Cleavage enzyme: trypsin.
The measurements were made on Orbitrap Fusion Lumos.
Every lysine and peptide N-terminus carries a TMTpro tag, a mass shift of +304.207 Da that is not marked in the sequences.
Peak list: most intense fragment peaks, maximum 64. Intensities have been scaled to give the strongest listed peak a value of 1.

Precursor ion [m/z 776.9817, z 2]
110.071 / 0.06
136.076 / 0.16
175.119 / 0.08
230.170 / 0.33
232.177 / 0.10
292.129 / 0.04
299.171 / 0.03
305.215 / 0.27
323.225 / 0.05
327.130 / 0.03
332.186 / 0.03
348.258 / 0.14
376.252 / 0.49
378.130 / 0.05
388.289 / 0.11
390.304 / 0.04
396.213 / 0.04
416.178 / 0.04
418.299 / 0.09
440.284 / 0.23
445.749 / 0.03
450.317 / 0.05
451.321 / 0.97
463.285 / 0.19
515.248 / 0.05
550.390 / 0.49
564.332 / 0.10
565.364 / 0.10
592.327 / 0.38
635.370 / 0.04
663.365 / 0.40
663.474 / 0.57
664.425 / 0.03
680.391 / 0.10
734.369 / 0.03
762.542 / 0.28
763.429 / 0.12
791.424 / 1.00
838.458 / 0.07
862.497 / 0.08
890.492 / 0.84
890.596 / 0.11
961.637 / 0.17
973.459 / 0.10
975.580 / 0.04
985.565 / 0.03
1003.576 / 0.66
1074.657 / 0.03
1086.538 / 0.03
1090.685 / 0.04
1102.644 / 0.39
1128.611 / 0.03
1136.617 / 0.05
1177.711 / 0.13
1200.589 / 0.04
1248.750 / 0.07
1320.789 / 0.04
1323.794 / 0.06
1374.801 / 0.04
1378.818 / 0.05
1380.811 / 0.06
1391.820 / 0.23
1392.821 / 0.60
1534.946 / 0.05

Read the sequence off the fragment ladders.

Neutral precursor mass: 1551.949 Da, from m/z 776.9817 at charge 2+.

Take water plus a proton (19.018) as the start and read the y series from the C-terminus:
y1 451.321: +432.303 = K(+304.21)
y2 550.390: +99.069 = V
y3 663.474: +113.084 = L/I
y4 762.542: +99.068 = V
y5 890.596: +128.054 = Q
y6 961.637: +71.041 = A
y7 1090.685: +129.048 = E
y8 1177.711: +87.026 = S
Remaining mass between the last y ion and MH+: 375.25 = A with the terminal +304.21

The b ladder begins at 1.007 (a proton) and is read from the N-terminus:
b1 376.252: +375.245 = A with the terminal +304.21
b2 463.285: +87.033 = S
b3 592.327: +129.042 = E
b4 663.365: +71.038 = A
b5 791.424: +128.059 = Q
b6 890.492: +99.068 = V
b7 1003.576: +113.084 = L/I
b8 1102.644: +99.068 = V
From the end of the b ladder to the whole peptide (MH+, less water): 432.30 = K(+304.21)

With a calculated mass of 1551.948 Da, ASEAQVLVK is the matched peptide. Caveat: nothing in these steps tells L from I.

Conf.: 0.99
Assignments: 791.424 b5 | 451.321 y1 | 890.492 b6 | 1003.576 b7 | 663.474 y3 | 550.390 y2 | 376.252 b1 | 663.365 b4 | 1102.644 b8 | 592.327 b3 | 762.542 y4 | 305.215 cleaved tag | 440.284 internal QVLV | 463.285 b2 | 961.637 y6 | 348.258 a1 | 1177.711 y8 | 763.429 a5 | 890.596 y5 | 564.332 a3 | 862.497 a6 | 975.580 a7 | 635.370 a4 | 1090.685 y7 | 416.178 internal SEAQ | 299.171 internal AQV | 985.565 b7-H2O | 1074.657 a8